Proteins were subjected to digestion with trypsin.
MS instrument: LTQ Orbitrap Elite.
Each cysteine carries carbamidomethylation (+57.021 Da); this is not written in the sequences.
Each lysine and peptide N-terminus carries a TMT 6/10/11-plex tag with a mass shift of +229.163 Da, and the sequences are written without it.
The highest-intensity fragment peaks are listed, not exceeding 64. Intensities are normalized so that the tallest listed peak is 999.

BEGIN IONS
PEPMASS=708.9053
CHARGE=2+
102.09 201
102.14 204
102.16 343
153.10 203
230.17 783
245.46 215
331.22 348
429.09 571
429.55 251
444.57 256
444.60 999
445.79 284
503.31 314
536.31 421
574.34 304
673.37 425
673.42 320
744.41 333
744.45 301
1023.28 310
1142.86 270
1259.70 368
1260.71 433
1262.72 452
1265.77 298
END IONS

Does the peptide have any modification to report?
No, there is none to report.

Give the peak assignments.
536.31 [y2], 673.37 [y3], 744.41 [y4], 331.22 [b1], 503.31 [b3], 574.34 [b4], 673.42 [b5], 744.45 [b6], 230.17 [whole tag]

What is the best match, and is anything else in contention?
  TATAVAHCK | 99%

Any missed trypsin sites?
None present.